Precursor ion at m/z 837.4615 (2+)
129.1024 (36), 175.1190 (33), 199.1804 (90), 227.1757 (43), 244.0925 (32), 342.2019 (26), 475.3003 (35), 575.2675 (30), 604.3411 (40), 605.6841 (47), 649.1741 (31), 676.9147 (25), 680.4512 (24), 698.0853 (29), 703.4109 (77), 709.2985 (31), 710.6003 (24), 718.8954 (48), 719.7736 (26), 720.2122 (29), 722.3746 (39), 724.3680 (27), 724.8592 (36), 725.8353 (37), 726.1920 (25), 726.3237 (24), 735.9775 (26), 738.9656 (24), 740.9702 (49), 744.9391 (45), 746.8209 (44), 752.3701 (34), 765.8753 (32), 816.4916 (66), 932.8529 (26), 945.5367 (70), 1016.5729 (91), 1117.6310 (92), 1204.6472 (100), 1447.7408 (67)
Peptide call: LIDQSTAEIVETAKR
Posterior probability: 0.99
Mods: none; Theoretical neutral mass: 1672.8996 Da; Bonds covered: 11 of 14; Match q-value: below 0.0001; Precursor neutral mass: 1672.908 Da
Assignments: {"y1": 175.1190, "a2": 199.1804, "b2": 227.1757, "internal-DQ": 244.0925, "b3": 342.2019, "y4": 475.3003, "y5": 604.3411, "y6": 703.4109, "y13++": 724.3680, "y7": 816.4916, "y8": 945.5367, "y9": 1016.5729, "y10": 1117.6310, "y11": 1204.6472, "y13": 1447.7408}

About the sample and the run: Peptides were produced with trypsin as the protease. Instrument: Q Exactive HF, HCD.